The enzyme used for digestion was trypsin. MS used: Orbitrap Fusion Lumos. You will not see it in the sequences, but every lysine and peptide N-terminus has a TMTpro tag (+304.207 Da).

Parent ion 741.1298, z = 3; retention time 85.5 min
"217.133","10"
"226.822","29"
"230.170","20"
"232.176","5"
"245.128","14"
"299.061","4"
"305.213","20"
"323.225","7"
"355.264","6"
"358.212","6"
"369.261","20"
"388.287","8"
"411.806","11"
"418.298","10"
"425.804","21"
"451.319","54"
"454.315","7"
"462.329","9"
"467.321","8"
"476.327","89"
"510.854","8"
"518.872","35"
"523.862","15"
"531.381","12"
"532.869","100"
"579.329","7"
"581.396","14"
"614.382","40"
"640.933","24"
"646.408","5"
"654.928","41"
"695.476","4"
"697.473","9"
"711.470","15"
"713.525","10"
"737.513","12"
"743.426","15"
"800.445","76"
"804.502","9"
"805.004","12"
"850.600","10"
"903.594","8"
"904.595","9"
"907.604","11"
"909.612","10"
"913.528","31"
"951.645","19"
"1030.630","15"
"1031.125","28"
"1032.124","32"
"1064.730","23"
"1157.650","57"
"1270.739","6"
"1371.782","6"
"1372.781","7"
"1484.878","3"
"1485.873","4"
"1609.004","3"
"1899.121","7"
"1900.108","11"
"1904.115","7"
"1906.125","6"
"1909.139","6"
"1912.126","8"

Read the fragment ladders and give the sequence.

Taking the precursor at m/z 741.1298 with its charge of 3+, we get a neutral mass of 2220.368 Da.

Take water plus a proton (19.018) as the start and read the y series from the C-terminus:
y1 451.319: +432.301 = K(+304.21)
y2 614.382: +163.063 = Y
y3 743.426: +129.044 = E
y4 800.445: +57.019 = G
y5 913.528: +113.083 = L/I
y7 1157.650: +244.122 = a gap, perhaps F + P, or L/I + M
y8 1270.739: +113.089 = L/I
y9 1371.782: +101.043 = T
y10 1484.878: +113.096 = L/I
MH+ - last y ion: 736.50 = K(+304.21) with the terminal +304.21

b-ion ladder, read starting at the N-terminus, from a single proton (1.007):
b1 737.513: +736.506 = K(+304.21) with the terminal +304.21
b2 850.600: +113.087 = L/I
b3 951.645: +101.045 = T
b4 1064.730: +113.085 = L/I

These singly charged ions give only part of the sequence: KLTL[244.122 Da]LGEYK. Leu and Ile weigh the same, so both are written L.

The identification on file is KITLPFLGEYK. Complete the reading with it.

PF accounts for the 244.122 gap (calc. 244.121).
Whole peptide: calculated 2220.370 Da, measured 2220.368.

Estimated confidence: near certain, 99%
Peaks accounted for: {"532.87": "b4 2+", "476.33": "b3 2+", "800.45": "y4", "1157.65": "y7", "451.32": "y1", "654.93": "b6 2+", "614.38": "y2", "913.53": "y5", "1064.73": "b4", "425.80": "b2 2+", "369.26": "b1 2+", "305.21": "tag ion", "951.65": "b3", "523.86": "b4-H2O 2+", "711.47": "b7 2+", "743.43": "y3", "245.13": "internal PF", "581.40": "b5 2+", "737.51": "b1", "805.00": "b9 2+ iso1", "850.60": "b2", "217.13": "internal PF-CO", "804.50": "b9 2+", "467.32": "b3-H2O 2+", "579.33": "y7 2+", "1372.78": "y9 iso1", "358.21": "internal LPF", "1371.78": "y9", "1270.74": "y8", "1485.87": "y10 iso1", "1484.88": "y10"}